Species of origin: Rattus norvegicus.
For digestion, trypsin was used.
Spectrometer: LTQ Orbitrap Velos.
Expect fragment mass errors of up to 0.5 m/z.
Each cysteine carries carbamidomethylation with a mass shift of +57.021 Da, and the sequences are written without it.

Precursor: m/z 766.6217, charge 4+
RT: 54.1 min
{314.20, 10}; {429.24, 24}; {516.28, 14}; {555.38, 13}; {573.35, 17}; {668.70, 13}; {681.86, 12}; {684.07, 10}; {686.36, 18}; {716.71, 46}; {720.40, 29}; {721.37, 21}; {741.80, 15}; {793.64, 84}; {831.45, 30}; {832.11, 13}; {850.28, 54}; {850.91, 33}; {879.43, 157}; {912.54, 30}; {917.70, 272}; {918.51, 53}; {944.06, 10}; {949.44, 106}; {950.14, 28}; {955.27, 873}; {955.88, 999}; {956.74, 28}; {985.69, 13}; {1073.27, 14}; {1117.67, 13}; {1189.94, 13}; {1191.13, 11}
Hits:
1) TVLDSGISELMTHMWFVMHQPHAGNPK	0.90
Formula: C136H207N37O38S3
Monoisotopic mass: 3062.4565 Da
Precursor mass error: +0.4 ppm
Intensity explained: 54%
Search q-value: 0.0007
Protein match: Alpha-crystallin A chain (Cryaa, P24623)
Location: 55-81
Taxon: Rattus norvegicus
Peaks accounted for: 720.40: y7 | 793.64: y20 3+ | 850.28: y22 3+ | 879.43: y23 3+ | 917.70: y24 3+ | 955.27: y25 3+ | 314.20: b3 | 429.24: b4 | 516.28: b5 | 573.35: b6 | 686.36: b7 | 949.44: y25-H2O 3+ or y25-NH3 3+